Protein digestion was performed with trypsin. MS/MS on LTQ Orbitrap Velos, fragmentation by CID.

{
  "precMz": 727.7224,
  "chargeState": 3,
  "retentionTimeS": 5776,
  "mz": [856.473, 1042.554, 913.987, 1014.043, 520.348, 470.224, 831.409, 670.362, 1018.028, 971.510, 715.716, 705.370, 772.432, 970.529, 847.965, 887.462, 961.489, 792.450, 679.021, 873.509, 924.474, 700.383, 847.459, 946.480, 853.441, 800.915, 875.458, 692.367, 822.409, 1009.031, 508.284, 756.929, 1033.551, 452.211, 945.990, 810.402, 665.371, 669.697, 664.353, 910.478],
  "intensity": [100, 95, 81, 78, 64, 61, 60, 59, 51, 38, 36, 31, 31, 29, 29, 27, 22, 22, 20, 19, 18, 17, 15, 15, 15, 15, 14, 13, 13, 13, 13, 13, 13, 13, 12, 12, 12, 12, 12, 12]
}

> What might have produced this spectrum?
PGSLDQALAALEKDHDFLLK - very strong

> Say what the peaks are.
452.211 b5-H2O
470.224 b5
508.284 y8^2
520.348 y4
700.383 y12^2
705.370 b14^2
756.929 y13^2
772.432 y6
792.450 y14^2
822.409 b16-H2O^2
831.409 b16^2
847.459 y15-H2O^2
847.965 y15-NH3^2
853.441 b9
856.473 y15^2
887.462 y7
913.987 y16^2
924.474 b10
961.489 b18^2
970.529 y17^2
1009.031 b19-H2O^2
1014.043 y18^2
1018.028 b19^2
1033.551 y19-H2O^2
1042.554 y19^2

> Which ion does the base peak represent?
The ion y15^2 accounts for m/z 856.473: the last 15 residues (QALAALEKDHDFLLK), charge 2+.

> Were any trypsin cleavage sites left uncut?
1 in total, after K13.